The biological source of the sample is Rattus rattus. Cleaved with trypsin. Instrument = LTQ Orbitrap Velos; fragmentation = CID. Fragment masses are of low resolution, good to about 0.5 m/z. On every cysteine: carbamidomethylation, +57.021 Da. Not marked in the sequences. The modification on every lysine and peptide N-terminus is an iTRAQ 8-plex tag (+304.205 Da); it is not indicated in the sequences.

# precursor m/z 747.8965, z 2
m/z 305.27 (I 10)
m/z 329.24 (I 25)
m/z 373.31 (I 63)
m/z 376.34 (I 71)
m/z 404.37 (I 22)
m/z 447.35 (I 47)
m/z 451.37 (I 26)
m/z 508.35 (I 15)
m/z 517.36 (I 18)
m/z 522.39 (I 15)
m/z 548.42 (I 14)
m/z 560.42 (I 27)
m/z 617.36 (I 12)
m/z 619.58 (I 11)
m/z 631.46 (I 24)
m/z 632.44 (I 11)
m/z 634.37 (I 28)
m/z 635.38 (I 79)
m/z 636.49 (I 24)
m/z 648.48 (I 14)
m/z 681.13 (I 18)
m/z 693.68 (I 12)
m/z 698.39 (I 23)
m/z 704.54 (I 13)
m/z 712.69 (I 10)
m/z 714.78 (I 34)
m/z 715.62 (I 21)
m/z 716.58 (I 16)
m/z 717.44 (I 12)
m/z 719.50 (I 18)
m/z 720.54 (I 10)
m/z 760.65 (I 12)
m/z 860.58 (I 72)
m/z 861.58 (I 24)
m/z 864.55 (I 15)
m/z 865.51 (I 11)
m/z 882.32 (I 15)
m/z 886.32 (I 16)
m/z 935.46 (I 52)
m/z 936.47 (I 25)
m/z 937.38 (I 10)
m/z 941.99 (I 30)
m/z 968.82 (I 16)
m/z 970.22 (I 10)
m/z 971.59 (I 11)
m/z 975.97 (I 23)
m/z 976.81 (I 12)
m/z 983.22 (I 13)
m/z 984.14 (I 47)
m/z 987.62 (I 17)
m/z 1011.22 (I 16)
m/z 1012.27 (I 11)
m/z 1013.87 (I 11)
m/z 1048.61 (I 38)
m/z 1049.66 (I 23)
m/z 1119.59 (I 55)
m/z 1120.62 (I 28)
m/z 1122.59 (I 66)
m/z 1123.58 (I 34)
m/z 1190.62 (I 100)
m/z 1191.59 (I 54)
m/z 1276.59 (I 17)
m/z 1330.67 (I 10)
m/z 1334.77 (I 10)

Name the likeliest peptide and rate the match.
AALANDFDTPR - high, 99%

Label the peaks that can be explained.
y3 = 373.31; b1 = 376.34; b2 = 447.35; b3 = 560.42; y5-H2O = 617.36; b4 = 631.46; b4 isotope = 632.44; y5 = 635.38; y5 isotope = 636.49; b6 = 860.58; b6 isotope = 861.58; y7 = 864.55; y8 = 935.46; y8 isotope = 936.47; y9 = 1048.61; y9 isotope = 1049.66; y10 = 1119.59; y10 isotope = 1120.62; b8 = 1122.59; b8 isotope = 1123.58